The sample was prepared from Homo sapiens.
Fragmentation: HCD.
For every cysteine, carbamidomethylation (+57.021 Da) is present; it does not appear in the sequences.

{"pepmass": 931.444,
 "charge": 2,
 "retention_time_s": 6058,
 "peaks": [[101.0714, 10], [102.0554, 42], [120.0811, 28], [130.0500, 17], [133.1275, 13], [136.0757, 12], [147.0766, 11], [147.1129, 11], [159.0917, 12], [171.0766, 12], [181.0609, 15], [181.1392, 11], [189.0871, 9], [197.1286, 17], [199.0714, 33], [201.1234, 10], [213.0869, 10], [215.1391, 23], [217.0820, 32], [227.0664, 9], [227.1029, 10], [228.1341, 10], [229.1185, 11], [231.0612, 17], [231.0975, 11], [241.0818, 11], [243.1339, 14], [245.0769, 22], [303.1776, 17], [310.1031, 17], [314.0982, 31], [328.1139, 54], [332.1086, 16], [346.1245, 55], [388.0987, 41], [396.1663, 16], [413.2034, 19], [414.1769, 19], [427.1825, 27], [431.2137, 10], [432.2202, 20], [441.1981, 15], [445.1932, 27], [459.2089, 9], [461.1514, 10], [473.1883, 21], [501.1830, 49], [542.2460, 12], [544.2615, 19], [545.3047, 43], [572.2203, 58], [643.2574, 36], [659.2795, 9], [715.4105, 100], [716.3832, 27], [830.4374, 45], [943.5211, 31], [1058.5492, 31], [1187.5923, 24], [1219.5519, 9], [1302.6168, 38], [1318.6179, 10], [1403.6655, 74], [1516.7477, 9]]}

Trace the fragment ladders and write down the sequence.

The neutral mass is 1860.873 Da for the 2+ precursor at m/z 931.444.

y series from the C-terminal end, starting value H2O + H+ (19.018):
y 147.0766: +128.0588 = a gap (could be Q, or A + G, in either order)
y 303.1776: +156.1010 = R
y 432.2202: +129.0426 = E
y 545.3047: +113.0845 = L/I
y 715.4105: +170.1058 = a gap (could be A + V, or G + L/I, in either order)
y 830.4374: +115.0269 = D
y 943.5211: +113.0837 = L/I
y 1058.5492: +115.0281 = D
y 1187.5923: +129.0431 = E
y 1302.6168: +115.0245 = D
y 1403.6655: +101.0487 = T
y 1516.7477: +113.0822 = L/I
Final y -> MH+: 345.13 = a stretch that the mass alone does not identify

Reading from the N-terminal end, the b series starts at a proton (1.007):
b2 217.0820: +216.0747 = a gap (could be D + T, or E + S, in either order)
b3 346.1245: +129.0425 = E
b4 459.2089: +113.0844 = L/I

That gives {216.0747}ELTDEDLD{170.1058}LER{128.0588}; these steps do not settle the rest. Read L as L or I.

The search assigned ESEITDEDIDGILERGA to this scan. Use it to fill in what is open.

216.0747 Da is ES, whose residues add up to 216.075.
170.1058 Da is GI, whose residues add up to 170.106.
128.0588 Da is GA, whose residues add up to 128.059.
Calculated mass 1860.859 Da; observed 1860.873 Da.

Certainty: probable, 90%
Peak annotations: 102.06 a1, 147.08 y2, 189.09 a2, 197.13 int IT-H2O, 199.07 b2-H2O, 201.12 int DI-CO, 215.14 int IT, 217.08 b2, 227.07 int DE-H2O, 229.12 int DI, 243.13 int EI, 245.08 int DE, 303.18 y3, 328.11 b3-H2O, 346.12 b3, 431.21 a4, 432.22 y4, 441.20 b4-H2O, 459.21 b4, 461.15 int TDED, 473.19 int DEDI, 542.25 b5-H2O, 545.30 y5, 715.41 y7, 830.44 y8, 943.52 y9, 1058.55 y10, 1187.59 y11, 1302.62 y12, 1403.67 y13, 1516.75 y14